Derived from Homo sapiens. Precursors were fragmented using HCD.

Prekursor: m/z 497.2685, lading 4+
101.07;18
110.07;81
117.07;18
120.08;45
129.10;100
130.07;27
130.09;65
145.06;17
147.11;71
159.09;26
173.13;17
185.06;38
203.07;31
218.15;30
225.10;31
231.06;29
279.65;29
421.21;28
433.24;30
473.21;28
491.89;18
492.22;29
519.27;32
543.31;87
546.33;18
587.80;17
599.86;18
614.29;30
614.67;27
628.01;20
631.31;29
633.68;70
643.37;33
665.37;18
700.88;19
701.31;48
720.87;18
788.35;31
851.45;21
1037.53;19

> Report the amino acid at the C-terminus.
Lysine, K.

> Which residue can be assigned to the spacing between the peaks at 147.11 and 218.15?
Gap: 71.04 | Match: alanine (A) | Residue mass: 71.04

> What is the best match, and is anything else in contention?
#1 SGGRDLDSLHRFVLSQAK [0.99]

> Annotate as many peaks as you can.
101.07  immonium Q
110.07  immonium H
117.07  a2
120.08  immonium F
129.10  y1-H2O
130.09  y1-NH3
145.06  b2
147.11  y1
185.06  int(DS-H2O)
203.07  int(DS)
218.15  y2
433.24  y4
473.21  b5
543.31  y9^2
546.33  y5
599.86  y10^2
614.67  y16^3
633.68  y17^3
643.37  y11^2
700.88  y12^2
720.87  b13^2
788.35  b8

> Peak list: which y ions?
y1, y2, y4, y5, y9, y10, y11, y12, y16 and y17.

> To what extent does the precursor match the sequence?
The error is +0.3 ppm, given a calculated m/z of 497.2683.